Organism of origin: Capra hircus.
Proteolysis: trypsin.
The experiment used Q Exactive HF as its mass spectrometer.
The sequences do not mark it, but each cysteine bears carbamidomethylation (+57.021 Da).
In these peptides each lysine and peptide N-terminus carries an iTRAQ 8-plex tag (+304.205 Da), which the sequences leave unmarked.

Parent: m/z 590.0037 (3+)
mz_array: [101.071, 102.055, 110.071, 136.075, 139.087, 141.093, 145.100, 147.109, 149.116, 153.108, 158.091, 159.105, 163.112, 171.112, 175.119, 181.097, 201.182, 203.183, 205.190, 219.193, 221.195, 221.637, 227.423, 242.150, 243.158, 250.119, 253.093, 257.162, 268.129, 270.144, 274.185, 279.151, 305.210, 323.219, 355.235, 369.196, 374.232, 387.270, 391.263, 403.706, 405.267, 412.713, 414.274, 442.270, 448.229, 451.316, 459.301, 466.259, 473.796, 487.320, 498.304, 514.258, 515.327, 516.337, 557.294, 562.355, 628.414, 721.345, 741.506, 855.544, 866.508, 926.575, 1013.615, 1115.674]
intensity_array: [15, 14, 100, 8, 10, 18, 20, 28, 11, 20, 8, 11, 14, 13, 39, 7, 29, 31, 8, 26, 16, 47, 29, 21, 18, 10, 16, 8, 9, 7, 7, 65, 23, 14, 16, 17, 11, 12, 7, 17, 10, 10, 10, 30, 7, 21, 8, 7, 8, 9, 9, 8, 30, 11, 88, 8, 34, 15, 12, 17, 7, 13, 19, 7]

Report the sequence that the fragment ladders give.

Neutral mass 1766.989 Da (precursor m/z 590.0037, 3+).

Stepping through the y ions from the C-terminus, beginning from water plus a proton (19.018):
y1 175.119: +156.101 = R
y2 274.185: +99.066 = V
y3 387.270: +113.085 = L/I
y4 515.327: +128.057 = Q
y5 628.414: +113.087 = L/I
y6 741.506: +113.092 = L/I
y7 855.544: +114.038 = N
y8 926.575: +71.031 = A
y9 1013.615: +87.040 = S
From the final y ion to the whole peptide (MH+): 754.38 = an unassigned stretch

b ladder as read from the N-terminus, with a proton (1.007) as the base:
b1 442.270: +441.263 = H with the terminal +304.21
b2 557.294: +115.024 = D

From b 557.294, y 1013.615 and the neutral mass: 198.09 = a gap (could be P + T, in either order)

From these steps alone: HD[198.09 Da]SANLLQLVR. Any L could be I.

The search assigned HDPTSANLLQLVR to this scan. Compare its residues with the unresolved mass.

198.09 Da is PT, whose residues add up to 198.100.
Whole peptide: calculated 1766.995 Da, measured 1766.989.

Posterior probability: 99%
Fragment assignments: 101.071 imm. Q, 110.071 imm. H, 158.091 y1-NH3, 175.119 y1, 221.637 b1++, 242.150 internal LQ, 257.162 y2-NH3, 270.144 b2-H2O++, 274.185 y2, 279.151 b2++, 305.210 whole tag, 355.235 internal LLQ, 369.196 b4-H2O++, 387.270 y3, 412.713 b5-H2O++, 414.274 a1, 442.270 b1, 448.229 b6-H2O++, 498.304 y4-NH3, 514.258 b7++, 515.327 y4, 557.294 b2, 628.414 y5, 741.506 y6, 855.544 y7, 926.575 y8, 1013.615 y9